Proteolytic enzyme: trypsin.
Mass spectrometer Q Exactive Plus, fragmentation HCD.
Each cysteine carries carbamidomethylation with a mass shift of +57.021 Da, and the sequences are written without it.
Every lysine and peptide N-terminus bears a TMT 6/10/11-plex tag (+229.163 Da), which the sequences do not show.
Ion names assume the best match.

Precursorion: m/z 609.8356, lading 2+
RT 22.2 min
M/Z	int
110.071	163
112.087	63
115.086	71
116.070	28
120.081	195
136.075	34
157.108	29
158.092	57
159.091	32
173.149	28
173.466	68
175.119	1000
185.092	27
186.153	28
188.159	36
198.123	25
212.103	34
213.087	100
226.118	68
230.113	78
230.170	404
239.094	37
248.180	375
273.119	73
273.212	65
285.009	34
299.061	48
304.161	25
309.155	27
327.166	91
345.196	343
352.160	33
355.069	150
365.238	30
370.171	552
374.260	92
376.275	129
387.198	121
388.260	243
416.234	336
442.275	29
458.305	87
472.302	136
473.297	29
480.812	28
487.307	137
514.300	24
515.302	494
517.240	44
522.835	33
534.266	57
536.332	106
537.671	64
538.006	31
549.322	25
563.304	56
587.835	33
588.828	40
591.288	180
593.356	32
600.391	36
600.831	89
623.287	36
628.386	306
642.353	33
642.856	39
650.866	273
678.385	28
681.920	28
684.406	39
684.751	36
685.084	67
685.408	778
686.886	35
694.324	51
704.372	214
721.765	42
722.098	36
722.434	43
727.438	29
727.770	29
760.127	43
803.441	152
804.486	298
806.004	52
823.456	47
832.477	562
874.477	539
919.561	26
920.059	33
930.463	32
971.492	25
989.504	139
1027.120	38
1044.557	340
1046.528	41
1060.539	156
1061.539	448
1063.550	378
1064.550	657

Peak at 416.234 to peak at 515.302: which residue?
That is a gap of 99.068, so it matches valine (V) (residue mass 99.068).

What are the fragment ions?
R-NH3 immonium = 112.09, F immonium = 120.08, y1-H2O = 157.11, y1-NH3 = 158.09, y1 = 175.12, internal-PD-CO = 185.09, internal-PD = 213.09, whole tag = 230.17, y2-NH3 = 273.12, b1 = 345.20, y3-NH3 = 370.17, y3 = 387.20, b2 = 416.23, a3 = 487.31, b3 = 515.30, y4-NH3 = 517.24, y4 = 534.27, y5 = 591.29, a4 = 600.39, p-H2O²⁺ = 600.83, b4 = 628.39, b5 = 685.41, y6 = 704.37, y7 = 803.44, a6 = 804.49, b6 = 832.48, y8 = 874.48, b8 = 1044.56

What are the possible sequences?
DAVLGFPDR
ID confidence: almost certain, 99%